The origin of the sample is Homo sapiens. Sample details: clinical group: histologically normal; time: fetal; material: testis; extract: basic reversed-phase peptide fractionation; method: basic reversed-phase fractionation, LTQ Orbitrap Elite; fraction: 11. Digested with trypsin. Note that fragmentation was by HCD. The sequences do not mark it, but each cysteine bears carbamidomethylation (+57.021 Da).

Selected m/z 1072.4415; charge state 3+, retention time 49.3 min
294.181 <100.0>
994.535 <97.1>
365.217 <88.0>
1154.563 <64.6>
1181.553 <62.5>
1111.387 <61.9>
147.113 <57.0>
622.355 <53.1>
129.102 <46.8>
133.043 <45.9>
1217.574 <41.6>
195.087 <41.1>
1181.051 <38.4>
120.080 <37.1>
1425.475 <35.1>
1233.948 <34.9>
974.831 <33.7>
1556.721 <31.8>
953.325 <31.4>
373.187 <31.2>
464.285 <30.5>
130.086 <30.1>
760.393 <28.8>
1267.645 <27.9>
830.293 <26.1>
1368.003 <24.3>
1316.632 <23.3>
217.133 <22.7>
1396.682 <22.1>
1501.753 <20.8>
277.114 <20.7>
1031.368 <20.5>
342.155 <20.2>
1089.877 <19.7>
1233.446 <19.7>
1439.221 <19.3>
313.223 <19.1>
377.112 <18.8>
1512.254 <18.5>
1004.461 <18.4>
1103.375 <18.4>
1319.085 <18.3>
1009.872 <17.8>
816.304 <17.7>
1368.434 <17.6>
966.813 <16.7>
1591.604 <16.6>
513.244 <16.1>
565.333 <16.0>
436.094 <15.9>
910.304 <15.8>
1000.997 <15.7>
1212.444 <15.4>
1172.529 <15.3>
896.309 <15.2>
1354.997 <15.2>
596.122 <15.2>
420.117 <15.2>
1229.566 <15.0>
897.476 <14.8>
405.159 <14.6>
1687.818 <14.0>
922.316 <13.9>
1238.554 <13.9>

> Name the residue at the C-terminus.
That is lysine (K).

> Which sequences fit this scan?
[Carbamyl]-SECCCDGGRGWGPHCEICPFQGTVAFK [99%]

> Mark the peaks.
- y1 +K, 147.113
- y2 +F, 294.181
- y3 +A, 365.217
- y4 +V, 464.285
- y5 +T, 565.333
- y6 +G, 622.355
- y8 +FQ, 897.476
- y9 +P, 994.535
- y10 +C, 1154.563
- y11 +I, 1267.645
- y12 +E, 1396.682
- y13 +C, 1556.721
- y21(2+), 1181.051
- y22(2+) +D, 1238.554
- b3 +[Carbamyl]-SEC, 420.117
- b11, 1368.434
- b12 +G, 1425.475
- b14(2+) +PH, 830.293
- b15(2+) +C, 910.304
- b16(2+) +E, 974.831
- b17(2+) +I, 1031.368
- b18(2+) +C, 1111.387
- b20(2+) +PF, 1233.446
- y1-18, 129.102
- y1-17, 130.086
- y21-17(2+), 1172.529
- y22-18(2+), 1229.566
- b23-17(2+), 1368.003
- internal-PFQ, 373.187
- internal-CPF, 405.159
- internal-CCD, 436.094
- internal-CCCD, 596.122
- imm(F), 120.080
- imm(C(cam)), 133.043
- y21(2+) M+1, 1181.553
- b20(2+) M+1, 1233.948

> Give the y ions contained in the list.
y1, y2, y3, y4, y5, y6, y8, y9, y10, y11, y12, y13, y21 and y22.